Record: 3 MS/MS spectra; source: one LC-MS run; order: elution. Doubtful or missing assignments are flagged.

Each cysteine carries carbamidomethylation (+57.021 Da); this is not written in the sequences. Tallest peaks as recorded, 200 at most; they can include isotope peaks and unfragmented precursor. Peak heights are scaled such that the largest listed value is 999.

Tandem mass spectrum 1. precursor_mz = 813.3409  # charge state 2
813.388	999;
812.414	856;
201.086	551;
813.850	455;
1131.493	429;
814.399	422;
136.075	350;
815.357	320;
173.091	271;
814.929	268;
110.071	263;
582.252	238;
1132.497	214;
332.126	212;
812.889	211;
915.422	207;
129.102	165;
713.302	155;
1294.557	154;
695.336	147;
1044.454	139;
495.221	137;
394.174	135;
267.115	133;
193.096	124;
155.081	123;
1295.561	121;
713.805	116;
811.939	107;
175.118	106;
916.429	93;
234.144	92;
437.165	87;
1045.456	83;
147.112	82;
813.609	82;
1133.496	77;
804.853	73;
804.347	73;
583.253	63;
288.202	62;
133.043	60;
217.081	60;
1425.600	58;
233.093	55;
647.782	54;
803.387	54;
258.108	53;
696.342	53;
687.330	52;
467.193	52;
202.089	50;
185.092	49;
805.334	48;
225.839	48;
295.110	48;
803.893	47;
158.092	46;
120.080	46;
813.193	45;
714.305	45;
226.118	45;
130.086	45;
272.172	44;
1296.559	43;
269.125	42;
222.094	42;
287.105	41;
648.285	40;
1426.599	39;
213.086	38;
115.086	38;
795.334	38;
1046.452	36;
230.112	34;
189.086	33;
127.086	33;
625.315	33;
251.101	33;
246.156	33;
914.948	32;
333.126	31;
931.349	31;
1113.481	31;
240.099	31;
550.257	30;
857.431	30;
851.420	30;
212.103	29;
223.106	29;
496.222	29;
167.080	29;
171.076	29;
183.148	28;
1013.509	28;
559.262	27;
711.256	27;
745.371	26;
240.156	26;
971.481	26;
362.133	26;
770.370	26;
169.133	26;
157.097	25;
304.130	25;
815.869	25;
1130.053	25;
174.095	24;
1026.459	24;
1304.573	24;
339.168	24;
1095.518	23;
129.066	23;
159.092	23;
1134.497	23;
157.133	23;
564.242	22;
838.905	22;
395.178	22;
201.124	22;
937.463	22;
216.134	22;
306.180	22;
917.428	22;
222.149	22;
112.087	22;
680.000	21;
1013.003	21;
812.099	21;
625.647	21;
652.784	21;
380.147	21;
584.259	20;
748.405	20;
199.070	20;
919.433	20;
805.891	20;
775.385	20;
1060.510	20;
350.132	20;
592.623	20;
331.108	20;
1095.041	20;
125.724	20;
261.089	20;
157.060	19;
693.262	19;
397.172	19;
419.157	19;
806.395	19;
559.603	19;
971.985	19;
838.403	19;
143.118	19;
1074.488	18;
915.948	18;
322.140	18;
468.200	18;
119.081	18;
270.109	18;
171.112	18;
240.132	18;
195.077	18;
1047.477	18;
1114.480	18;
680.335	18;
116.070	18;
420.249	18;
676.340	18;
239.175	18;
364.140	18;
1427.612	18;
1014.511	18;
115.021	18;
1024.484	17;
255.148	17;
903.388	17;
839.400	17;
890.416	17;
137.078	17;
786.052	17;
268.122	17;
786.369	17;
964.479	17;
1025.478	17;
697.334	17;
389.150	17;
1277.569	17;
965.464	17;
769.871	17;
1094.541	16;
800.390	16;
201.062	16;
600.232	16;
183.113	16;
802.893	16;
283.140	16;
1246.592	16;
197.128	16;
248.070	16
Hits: none found

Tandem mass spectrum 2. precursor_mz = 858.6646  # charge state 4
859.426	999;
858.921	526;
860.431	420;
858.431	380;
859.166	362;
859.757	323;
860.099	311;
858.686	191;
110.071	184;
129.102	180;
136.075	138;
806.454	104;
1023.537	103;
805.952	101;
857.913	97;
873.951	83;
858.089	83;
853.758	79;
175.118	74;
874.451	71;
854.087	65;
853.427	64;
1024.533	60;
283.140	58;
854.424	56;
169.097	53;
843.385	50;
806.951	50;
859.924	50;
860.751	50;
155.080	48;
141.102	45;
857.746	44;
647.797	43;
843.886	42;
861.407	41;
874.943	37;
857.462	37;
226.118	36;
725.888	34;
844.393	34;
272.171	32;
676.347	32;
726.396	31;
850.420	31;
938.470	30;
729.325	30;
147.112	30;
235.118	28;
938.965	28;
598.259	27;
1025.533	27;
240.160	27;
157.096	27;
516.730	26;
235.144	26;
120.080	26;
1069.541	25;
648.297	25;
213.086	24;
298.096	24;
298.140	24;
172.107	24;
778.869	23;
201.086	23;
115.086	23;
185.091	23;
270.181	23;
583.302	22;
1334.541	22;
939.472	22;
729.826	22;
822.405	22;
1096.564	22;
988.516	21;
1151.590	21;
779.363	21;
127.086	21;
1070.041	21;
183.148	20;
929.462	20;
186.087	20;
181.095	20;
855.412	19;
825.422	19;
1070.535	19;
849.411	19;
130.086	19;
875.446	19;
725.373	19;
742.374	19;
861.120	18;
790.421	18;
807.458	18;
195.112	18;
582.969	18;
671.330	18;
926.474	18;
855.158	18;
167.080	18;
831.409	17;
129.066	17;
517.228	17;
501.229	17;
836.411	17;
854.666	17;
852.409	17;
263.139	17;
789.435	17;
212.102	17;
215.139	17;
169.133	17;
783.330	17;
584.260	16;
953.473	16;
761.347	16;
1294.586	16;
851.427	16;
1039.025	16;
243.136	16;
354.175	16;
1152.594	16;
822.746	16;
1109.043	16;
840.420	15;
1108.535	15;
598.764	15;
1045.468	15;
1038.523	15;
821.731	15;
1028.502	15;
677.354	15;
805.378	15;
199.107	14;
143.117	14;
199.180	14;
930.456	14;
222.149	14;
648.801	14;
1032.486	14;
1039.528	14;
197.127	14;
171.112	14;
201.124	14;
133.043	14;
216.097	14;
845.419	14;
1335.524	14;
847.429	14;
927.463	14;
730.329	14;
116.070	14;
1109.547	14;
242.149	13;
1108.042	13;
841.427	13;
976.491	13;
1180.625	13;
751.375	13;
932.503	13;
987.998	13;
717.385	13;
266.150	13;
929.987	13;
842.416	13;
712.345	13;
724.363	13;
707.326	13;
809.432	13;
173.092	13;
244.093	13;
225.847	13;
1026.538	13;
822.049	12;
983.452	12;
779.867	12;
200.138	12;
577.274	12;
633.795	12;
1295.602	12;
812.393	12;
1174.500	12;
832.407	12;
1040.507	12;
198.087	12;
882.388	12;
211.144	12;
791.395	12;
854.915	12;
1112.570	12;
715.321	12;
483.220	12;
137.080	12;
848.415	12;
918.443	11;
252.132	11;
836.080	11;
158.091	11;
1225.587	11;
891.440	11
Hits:
#1 KNSMYHVGDYVYVEPAEANLQPHIVCIER [0.99]
Peak identities:
110.071  imm(H)
133.043  imm(C(cam))
136.075  imm(Y)
137.080  imm(Y) iso1
158.091  y1-17
175.118  y1
226.118  b2-17
298.140  int. EPA
483.220  int. PAEAN
516.730  b9^2+
517.228  b9^2+ iso1
577.274  y4
582.969  y15^3+
583.302  y15^3+ iso1
598.259  b10^2+
598.764  b10^2+ iso1
647.797  b11^2+
648.297  b11^2+ iso1
648.801  b11^2+ iso2
676.347  y5
677.354  y5 iso1
725.373  y12^2+
729.325  b12^2+
729.826  b12^2+ iso1
730.329  b12^2+ iso2
761.347  b6
778.869  b13^2+
789.435  y6
825.422  y14^2+
843.385  b14^2+
843.886  b14^2+ iso1
844.393  b14^2+ iso2
873.951  y15^2+
874.451  y15^2+ iso1
926.474  y7
929.462  y16-18^2+
938.470  y16^2+
938.965  y16^2+ iso1
939.472  y16^2+ iso2
983.452  b17-17^2+
987.998  y17^2+
1023.537  y8
1024.533  y8 iso1
1025.533  y8 iso2
1026.538  y8 iso3
1069.541  y18^2+
1070.041  y18^2+ iso1
1070.535  y18^2+ iso2
1151.590  y9
1152.594  y9 iso1
1294.586  b11

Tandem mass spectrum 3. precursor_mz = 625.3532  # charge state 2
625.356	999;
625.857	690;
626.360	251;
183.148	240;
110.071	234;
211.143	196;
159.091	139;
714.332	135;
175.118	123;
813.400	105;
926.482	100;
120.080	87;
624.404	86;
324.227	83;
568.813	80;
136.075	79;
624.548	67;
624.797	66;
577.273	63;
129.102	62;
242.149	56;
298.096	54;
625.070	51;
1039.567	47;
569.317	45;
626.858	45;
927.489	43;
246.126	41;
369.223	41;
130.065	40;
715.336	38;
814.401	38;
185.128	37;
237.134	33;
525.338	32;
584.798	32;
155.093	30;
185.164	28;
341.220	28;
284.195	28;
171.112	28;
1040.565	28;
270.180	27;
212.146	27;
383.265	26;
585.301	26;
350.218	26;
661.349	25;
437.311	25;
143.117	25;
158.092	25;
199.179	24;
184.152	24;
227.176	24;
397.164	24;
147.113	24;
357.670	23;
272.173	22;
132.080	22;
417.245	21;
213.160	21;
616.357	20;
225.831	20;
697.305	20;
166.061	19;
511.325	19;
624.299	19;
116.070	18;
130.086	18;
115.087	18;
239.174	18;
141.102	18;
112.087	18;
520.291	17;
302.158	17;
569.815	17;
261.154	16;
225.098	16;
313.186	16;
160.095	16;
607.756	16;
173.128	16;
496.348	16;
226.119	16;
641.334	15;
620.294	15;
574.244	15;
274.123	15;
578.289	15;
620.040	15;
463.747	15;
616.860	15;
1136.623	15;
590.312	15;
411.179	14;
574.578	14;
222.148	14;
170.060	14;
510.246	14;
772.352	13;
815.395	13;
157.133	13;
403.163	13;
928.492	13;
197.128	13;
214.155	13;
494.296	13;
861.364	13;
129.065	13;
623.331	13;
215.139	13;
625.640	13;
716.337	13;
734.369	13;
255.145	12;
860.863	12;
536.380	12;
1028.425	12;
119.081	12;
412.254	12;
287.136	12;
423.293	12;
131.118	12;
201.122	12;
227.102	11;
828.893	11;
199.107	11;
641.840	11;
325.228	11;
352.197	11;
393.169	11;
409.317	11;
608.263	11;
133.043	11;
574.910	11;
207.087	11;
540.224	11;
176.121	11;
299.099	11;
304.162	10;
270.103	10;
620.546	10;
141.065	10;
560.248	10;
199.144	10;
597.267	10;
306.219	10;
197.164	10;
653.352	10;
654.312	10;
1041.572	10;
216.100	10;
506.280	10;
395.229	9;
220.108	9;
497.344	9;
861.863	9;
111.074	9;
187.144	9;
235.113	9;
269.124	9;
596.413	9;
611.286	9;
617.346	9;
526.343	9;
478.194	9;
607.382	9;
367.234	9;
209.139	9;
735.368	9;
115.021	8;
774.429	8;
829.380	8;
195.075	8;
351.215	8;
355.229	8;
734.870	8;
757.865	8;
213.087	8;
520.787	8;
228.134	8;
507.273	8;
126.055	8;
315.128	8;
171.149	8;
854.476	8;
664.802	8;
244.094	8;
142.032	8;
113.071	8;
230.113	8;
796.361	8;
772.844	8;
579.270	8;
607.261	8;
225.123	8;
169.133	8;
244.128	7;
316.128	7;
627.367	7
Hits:
#1 LPILVHCLER [0.99]
Peak identities:
110.071  imm(H)
111.074  imm(H) iso1
112.087  imm(R-17)
133.043  imm(C(cam))
158.092  y1-17
175.118  y1
176.121  y1 iso1
183.148  a2
184.152  a2 iso1
185.164  int. LV-28
199.179  int. IL-28
209.139  int. VH-28
211.143  b2
212.146  b2 iso1
213.160  int. LV
227.176  int. IL
237.134  int. VH
246.126  int. CL-28
270.103  int. HC-28
274.123  int. CL
287.136  y2-17
298.096  int. HC
299.099  int. HC iso1
304.162  y2
306.219  b3-18
324.227  b3
325.228  b3 iso1
350.218  int. LVH
357.670  y5^2+
397.164  int. VHC
403.163  int. CLE
409.317  a4
411.179  int. HCL
417.245  y3
423.293  int. PILV
437.311  b4
463.747  y7^2+
510.246  int. LVHC
520.291  y8^2+
520.787  y8^2+ iso1
536.380  b5
540.224  int. HCLE
560.248  y4-17
568.813  y9^2+
569.317  y9^2+ iso1
569.815  y9^2+ iso2
577.273  y4
625.356  parent^2+
625.857  parent^2+ iso1
626.360  parent^2+ iso2
626.858  parent^2+ iso3
697.305  y5-17
714.332  y5
715.336  y5 iso1
716.337  y5 iso2
813.400  y6
814.401  y6 iso1
926.482  y7
927.489  y7 iso1
928.492  y7 iso2
1039.567  y8
1040.565  y8 iso1
1041.572  y8 iso2
1136.623  y9

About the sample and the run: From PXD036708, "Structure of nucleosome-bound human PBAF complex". The sample was sourced from Homo sapiens. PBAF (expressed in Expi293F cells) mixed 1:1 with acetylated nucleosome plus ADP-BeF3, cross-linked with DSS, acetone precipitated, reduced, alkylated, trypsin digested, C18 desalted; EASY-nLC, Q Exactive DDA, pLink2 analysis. Experimental condition: strain: Expi293F; material: purified recombinant PBAF complex bound to acetylated nucleosome; treatment: DSS cross-linking with ADP-BeF3. Digestion enzyme: trypsin. For these measurements the instrument was Q Exactive and fragmentation was done by HCD.